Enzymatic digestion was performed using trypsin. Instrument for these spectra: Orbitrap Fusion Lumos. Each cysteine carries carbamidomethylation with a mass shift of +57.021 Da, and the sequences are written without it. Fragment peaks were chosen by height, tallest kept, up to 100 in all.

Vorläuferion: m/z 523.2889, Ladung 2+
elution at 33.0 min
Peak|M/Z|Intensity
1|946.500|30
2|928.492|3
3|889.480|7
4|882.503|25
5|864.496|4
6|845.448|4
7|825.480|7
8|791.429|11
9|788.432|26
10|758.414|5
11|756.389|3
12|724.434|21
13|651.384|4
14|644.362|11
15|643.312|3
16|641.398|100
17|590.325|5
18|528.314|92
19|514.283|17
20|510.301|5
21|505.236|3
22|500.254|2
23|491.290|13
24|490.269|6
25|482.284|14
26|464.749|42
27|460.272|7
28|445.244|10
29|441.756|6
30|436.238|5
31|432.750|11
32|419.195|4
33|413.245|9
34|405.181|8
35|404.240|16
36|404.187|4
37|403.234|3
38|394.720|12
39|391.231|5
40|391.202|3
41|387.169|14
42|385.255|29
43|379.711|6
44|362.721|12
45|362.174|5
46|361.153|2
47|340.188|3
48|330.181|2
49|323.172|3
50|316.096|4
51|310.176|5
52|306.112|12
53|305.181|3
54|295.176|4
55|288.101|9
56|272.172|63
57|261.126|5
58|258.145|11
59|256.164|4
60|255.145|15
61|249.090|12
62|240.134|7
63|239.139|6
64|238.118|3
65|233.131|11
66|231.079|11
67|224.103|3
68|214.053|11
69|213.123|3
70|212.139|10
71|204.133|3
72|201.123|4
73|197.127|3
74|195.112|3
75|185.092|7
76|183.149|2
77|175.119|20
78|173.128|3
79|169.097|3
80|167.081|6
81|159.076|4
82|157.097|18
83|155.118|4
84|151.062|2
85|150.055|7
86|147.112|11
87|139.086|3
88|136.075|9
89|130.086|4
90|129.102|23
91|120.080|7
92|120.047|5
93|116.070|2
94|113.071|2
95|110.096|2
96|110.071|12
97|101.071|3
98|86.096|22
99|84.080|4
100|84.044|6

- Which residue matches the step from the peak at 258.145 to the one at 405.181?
  The gap comes to 147.036. The residue that fits is methionine (M) with oxidation, residue mass 147.035.

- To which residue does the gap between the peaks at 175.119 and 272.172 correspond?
  The residue mass of proline (P) is 97.053, which matches the gap of 97.053.

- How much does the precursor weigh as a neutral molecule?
  1044.563 Da, from (m/z − 1.00728) × 2.

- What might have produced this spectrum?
  VGTM(ox)IE(me)IPR, probable, 90%

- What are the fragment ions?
  86.096 L/I immonium, 129.102 a2, 139.086 b2-H2O, 157.097 b2, 159.076 int(GT), 175.119 y1, 231.079 int(TM(ox)-H2O), 233.131 int(M(ox)I-CO), 240.134 b3-H2O, 249.090 int(TM(ox)), 255.145 y2-NH3, 258.145 b3, 261.126 int(M(ox)I), 272.172 y2, 288.101 int(GTM(ox)-H2O), 306.112 int(GTM(ox)), 362.174 int(TM(ox)I), 362.721 y6-CH4SO++, 385.255 y3, 387.169 b4-H2O, 394.720 y6++, 404.187 int(M(ox)IE(me)), 405.181 b4, 413.245 y7-CH4SO++, 419.195 int(GTM(ox)I), 436.238 y7-H2O++, 445.244 y7++, 464.749 y8-H2O++, 491.290 p-CH4SO++, 500.254 b5-H2O, 510.301 y4-H2O, 514.283 p-H2O++, 528.314 y4, 641.398 y5, 643.312 b6-H2O, 724.434 y6-CH4SO, 756.389 b7-H2O, 788.432 y6, 825.480 y7-CH4SO, 882.503 y8-CH4SO, 889.480 y7, 928.492 y8-H2O, 946.500 y8

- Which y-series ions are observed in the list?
  y1, y2, y3, y4, y5, y6, y7 and y8.

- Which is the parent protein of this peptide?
  Pyruvate, phosphate dikinase (CLI71_02495, A0A2A6EHQ0), residues 773 to 781 (not unique: other genes encoding it, 11).

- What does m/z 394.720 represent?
  For m/z 394.720, the assignment is y6++: the last 6 residues (MIEIPR), charge 2+.